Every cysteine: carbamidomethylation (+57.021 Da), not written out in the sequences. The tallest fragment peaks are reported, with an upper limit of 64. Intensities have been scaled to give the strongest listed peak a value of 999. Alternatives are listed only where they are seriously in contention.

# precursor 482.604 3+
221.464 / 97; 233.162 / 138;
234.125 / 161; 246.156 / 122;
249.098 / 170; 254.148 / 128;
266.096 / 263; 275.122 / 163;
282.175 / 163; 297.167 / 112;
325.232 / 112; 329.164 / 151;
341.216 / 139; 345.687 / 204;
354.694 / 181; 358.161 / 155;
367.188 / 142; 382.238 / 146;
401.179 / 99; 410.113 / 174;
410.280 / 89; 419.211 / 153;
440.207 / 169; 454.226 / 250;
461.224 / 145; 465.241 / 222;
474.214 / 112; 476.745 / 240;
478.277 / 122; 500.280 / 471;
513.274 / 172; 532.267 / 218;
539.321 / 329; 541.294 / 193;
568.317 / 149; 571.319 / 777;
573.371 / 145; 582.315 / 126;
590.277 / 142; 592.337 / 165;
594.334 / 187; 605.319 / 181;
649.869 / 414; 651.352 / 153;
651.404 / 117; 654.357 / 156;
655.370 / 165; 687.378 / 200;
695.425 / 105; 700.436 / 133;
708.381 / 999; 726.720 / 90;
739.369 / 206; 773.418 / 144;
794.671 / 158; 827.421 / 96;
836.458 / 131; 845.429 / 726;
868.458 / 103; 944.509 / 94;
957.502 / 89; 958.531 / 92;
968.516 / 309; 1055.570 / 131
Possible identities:
#1 FLNLIHHAAQGPK [0.99]
Source protein: Cilia- and flagella-associated protein 144 (Cfap144, Q5NC57) | Position in protein: 67-79 | Organism: Mus musculus
Fragment annotation: {"y7": 708.381, "y6": 571.319, "y8": 845.429, "y5": 500.280, "y12^2+": 649.869, "y7^2+": 354.694, "int LNL": 341.216, "a2": 233.162, "int NLIH": 478.277, "y9": 958.531}

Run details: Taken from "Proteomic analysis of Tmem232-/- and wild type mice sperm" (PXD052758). The sample originates from Mus musculus. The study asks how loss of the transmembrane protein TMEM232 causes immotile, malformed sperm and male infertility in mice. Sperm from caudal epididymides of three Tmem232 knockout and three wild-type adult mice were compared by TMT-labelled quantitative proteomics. Sample details: material: sperm from caudal epididymis; time: 8 weeks old; multiplexed genotypes: Tmem232 knockout and wild type. The protein sample was treated with trypsin for digestion. These spectra were measured on timsTOF Pro. The peak lists were processed by MaxQuant, which moves fragments of known charge to their 1+ m/z.